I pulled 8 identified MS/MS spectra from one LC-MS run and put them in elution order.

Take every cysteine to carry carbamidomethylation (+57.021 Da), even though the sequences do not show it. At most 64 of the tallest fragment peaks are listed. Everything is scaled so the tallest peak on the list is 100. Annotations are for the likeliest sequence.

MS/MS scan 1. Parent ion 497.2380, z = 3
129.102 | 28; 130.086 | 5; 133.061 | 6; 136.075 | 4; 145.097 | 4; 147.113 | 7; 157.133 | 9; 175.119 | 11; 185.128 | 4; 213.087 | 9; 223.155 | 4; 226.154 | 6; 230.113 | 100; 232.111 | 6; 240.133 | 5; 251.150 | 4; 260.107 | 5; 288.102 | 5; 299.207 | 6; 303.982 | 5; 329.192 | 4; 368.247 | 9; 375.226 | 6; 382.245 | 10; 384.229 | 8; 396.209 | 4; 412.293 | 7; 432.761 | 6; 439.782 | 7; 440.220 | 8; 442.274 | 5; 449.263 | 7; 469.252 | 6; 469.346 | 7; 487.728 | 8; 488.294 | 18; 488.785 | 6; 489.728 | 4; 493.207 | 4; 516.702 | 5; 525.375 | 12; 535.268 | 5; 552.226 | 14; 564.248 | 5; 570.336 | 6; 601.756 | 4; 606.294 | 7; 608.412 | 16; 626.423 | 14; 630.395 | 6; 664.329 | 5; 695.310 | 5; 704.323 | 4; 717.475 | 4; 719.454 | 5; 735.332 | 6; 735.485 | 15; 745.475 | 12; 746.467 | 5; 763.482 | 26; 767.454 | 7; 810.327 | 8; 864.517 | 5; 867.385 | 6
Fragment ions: 175.119 y1, 329.192 y3, 442.274 y4, 570.336 y5, 251.150 b2, 489.728 y8-H2O²⁺, 223.155 a2
Proposed peptide: HLDQCEHQIGPR 90%

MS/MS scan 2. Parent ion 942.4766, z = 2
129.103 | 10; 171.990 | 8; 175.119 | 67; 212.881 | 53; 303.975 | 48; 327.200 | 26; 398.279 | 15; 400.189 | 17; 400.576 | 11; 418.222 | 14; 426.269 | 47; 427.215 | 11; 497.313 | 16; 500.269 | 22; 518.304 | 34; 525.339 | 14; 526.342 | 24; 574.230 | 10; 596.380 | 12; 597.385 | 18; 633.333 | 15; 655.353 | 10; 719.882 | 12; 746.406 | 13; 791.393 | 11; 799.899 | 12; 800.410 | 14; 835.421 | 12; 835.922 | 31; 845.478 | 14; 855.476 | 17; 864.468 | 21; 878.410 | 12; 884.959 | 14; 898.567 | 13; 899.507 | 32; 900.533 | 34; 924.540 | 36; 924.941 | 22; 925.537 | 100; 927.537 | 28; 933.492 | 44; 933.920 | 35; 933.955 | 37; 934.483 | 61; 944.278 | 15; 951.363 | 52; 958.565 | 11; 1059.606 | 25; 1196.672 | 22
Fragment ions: 175.119 y1, 518.304 y4, 633.333 y5, 746.406 y6, 845.478 y7, 958.565 y8, 1059.606 y9, 1196.672 y10, 719.882 y13²⁺, 799.899 y14²⁺, 835.421 y15²⁺, 884.959 y16²⁺, 574.230 b6, 791.393 y14-NH3²⁺, 933.955 p-NH3²⁺
Proposed peptide: DVACGANHTLVLDSQKR 99%

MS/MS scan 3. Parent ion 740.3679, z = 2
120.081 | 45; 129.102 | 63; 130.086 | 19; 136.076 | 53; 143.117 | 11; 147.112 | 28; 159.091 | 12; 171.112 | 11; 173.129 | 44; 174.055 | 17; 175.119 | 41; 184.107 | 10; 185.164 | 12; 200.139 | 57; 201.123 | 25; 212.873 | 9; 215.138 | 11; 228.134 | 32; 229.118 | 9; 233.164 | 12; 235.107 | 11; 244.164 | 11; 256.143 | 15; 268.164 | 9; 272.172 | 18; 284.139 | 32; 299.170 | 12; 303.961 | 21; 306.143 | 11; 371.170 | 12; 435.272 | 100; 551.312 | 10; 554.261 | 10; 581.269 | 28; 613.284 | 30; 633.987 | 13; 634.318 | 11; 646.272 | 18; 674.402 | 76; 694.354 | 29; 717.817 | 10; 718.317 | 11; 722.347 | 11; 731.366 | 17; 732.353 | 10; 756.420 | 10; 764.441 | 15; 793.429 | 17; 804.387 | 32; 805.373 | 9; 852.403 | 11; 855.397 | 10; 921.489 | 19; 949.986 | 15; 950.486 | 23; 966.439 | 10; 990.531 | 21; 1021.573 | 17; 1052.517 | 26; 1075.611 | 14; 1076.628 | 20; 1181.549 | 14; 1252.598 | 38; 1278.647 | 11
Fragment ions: 175.119 y1, 581.269 y5, 694.354 y6, 793.429 y7, 921.489 y8, 1052.517 y9, 1181.549 y10, 1252.598 y11, 228.134 b2, 299.170 b3, 200.139 a2, 731.366 p-H2O²⁺, 136.076 imm. Y
Proposed peptide: NIAEMQVLGGYER 99%

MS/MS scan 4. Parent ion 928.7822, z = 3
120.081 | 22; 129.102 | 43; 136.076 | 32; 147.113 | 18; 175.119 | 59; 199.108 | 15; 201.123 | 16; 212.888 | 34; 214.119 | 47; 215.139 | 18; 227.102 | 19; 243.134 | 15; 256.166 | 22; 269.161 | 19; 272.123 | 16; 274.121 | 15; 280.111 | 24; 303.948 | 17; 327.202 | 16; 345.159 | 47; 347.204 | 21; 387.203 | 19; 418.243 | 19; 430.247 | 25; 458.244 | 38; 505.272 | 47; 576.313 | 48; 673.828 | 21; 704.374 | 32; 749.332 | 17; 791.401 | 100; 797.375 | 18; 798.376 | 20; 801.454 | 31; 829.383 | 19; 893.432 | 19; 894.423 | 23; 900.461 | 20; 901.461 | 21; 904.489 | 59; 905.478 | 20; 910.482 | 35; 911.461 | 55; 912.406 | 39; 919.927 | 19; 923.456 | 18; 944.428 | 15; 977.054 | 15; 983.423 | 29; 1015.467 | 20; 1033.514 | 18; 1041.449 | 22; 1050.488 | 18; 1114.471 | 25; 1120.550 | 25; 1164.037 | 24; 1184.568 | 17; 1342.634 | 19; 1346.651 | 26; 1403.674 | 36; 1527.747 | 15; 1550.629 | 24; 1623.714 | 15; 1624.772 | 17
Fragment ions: 175.119 y1, 347.204 y3, 418.243 y4, 505.272 y5, 576.313 y6, 704.374 y7, 791.401 y8, 904.489 y9, 1033.514 y10, 1120.550 y11, 1346.651 y13, 673.828 y13²⁺, 1403.674 y14, 1015.467 y20²⁺, 1164.037 y23²⁺, 214.119 b3, 345.159 b4, 458.244 b5, 387.203 y8-H2O²⁺, 923.456 b10-H2O, 430.247 a5, 199.108 int(PT), 201.123 int(TV), 215.139 int(EL-CO), 227.102 int(PE), 243.134 int(EL), 274.121 int(AAM), 136.076 imm. Y
Proposed peptide: AAAMLPTVGEGYGYGPESELSQASAATR 99%

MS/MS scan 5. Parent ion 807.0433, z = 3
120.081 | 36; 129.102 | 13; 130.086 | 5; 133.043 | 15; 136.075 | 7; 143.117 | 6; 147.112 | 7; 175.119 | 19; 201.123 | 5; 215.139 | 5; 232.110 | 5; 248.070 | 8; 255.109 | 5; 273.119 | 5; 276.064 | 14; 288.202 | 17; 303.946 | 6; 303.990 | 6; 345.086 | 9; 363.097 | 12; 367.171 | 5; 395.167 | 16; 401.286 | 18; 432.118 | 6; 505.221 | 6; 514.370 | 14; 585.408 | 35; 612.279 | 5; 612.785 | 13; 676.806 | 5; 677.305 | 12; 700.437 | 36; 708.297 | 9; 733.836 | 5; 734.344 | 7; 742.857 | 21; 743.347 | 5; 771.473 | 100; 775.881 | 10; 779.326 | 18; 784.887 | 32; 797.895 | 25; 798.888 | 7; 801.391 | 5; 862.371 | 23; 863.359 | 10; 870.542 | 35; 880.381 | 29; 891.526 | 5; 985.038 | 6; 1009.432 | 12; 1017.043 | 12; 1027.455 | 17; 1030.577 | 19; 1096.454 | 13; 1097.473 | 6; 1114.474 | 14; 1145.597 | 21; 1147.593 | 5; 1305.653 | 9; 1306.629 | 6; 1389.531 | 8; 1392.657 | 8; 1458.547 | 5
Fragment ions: 175.119 y1, 288.202 y2, 401.286 y3, 514.370 y4, 585.408 y5, 700.437 y6, 771.473 y7, 870.542 y8, 1030.577 y9, 1145.597 y10, 1392.657 y12, 395.167 b4, 708.297 b7, 779.326 b8, 880.381 b9, 1027.455 b10, 1114.474 b11, 1389.531 b13, 862.371 b9-H2O, 1009.432 b10-H2O, 505.221 b10-H2O²⁺, 1096.454 b11-H2O, 367.171 a4, 248.070 int(SC), 276.064 int(CD), 345.086 int(SCD-H2O), 363.097 int(SCD), 120.081 imm. F, 133.043 imm. C(cam)
Proposed peptide: DAAHPSEATFSCDCVADALILR 99%

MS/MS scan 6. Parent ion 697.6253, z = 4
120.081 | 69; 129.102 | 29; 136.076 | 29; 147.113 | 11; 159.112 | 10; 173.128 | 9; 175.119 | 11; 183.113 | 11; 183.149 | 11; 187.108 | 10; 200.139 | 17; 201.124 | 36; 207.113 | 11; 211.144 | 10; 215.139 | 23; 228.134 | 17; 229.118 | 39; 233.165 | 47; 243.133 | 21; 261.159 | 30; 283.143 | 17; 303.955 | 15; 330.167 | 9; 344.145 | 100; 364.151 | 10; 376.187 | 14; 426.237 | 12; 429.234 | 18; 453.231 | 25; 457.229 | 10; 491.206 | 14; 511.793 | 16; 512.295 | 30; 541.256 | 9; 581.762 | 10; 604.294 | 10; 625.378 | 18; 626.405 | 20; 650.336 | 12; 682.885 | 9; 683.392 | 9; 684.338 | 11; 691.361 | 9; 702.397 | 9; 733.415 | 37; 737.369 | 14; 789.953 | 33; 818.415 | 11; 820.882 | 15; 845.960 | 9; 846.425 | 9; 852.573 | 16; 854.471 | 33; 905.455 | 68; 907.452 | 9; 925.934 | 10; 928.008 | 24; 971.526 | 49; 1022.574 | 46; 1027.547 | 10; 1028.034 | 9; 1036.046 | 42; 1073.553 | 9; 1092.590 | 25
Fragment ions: 175.119 y1, 512.295 y4, 684.338 y6, 1022.574 y9, 511.793 y9²⁺, 625.378 y11²⁺, 682.885 y12²⁺, 733.415 y13²⁺, 789.953 y14²⁺, 854.471 y15²⁺, 928.008 y16²⁺, 971.526 y17²⁺, 1036.046 y18²⁺, 1092.590 y19²⁺, 229.118 b2, 344.145 b3, 457.229 b4, 604.294 b5, 846.425 b7, 845.960 y15-NH3²⁺, 1027.547 y18-NH3²⁺, 201.124 a2, 429.234 a4, 183.149 int(PL-CO), 211.144 int(PL), 215.139 int(IT), 233.165 int(LF-CO), 243.133 int(LE), 261.159 int(LF), 330.167 int(LES), 364.151 int(ESF), 376.187 int(DLF), 120.081 imm. F, 683.392 y12²⁺+i
Proposed peptide: LDDLFLESFEITDVKPLKGDHLSR 99%

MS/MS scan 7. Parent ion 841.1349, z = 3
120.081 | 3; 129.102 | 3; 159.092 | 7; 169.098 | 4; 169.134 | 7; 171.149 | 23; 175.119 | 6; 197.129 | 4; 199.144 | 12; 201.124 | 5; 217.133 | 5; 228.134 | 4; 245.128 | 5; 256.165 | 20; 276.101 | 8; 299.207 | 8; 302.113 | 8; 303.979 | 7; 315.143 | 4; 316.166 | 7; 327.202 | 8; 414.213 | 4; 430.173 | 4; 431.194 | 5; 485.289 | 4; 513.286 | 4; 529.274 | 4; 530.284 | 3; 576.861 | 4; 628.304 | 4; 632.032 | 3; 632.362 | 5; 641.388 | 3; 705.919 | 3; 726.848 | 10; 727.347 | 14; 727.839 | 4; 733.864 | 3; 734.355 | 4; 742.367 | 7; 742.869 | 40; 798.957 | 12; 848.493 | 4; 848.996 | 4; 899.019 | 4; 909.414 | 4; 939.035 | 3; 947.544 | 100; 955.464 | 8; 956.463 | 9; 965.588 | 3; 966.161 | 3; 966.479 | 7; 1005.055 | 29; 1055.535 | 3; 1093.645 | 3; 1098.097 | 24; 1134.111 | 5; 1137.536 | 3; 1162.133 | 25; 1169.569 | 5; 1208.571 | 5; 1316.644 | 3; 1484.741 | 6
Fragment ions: 175.119 y1, 576.861 y10²⁺, 641.388 y11²⁺, 705.919 y12²⁺, 798.957 y14²⁺, 848.493 y15²⁺, 899.019 y16²⁺, 947.544 y17²⁺, 1005.055 y18²⁺, 1098.097 y19²⁺, 1162.133 y21²⁺, 199.144 b2, 256.165 b3, 327.202 b4, 513.286 b5, 628.304 b6, 939.035 y17-NH3²⁺, 171.149 a2, 299.207 a4, 485.289 a5, 201.124 int(TV), 228.134 int(VGA), 302.113 int(WD), 315.143 int(GAW), 414.213 int(VGAW), 430.173 int(GAWD), 159.092 imm. W, 848.996 y15²⁺+i
Proposed peptide: VVGAWDPTVSVEEVRPQITALVR 99%

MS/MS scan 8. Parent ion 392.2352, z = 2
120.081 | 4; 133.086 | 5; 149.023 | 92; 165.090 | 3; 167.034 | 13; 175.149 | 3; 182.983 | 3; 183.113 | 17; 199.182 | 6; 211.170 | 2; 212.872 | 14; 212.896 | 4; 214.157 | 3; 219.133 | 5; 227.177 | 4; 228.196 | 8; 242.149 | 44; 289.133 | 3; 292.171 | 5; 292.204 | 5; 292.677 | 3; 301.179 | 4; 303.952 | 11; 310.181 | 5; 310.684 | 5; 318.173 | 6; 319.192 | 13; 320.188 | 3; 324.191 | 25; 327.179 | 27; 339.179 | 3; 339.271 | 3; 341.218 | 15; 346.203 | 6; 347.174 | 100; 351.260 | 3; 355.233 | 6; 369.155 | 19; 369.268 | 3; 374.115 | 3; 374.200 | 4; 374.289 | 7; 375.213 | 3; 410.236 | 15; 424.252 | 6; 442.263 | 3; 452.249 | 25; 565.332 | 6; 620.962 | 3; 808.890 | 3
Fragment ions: 219.133 y2, 324.191 b3, 452.249 b4, 565.332 b5, 442.263 y4-H2O, 183.113 a2, 424.252 a4
Proposed peptide: (-17.03)-QVLQLLS 85%; alternatively another sequence or form 15%

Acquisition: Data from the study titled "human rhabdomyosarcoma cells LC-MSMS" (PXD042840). Source species: Homo sapiens. The study asks how the traditional medicine Pien Tze Huang (PZH) inhibits enterovirus A71 replication. Human rhabdomyosarcoma (RD) cells infected with EV-A71 were treated with PZH or PBS for 24 h, and whole-cell proteomes were compared by label-free quantitative proteomics. Sample details: strain: RD cell line; EV-A71 strain H; material: cells; medium: DMEM with 2% FBS; treatment: EV-A71 infection + Pien Tze Huang; dose: 20 µg/mL Pien Tze Huang; MOI 0.01; time: 24 h. Digested with trypsin. The instrument was Q Exactive HF, and the fragmentation method was HCD.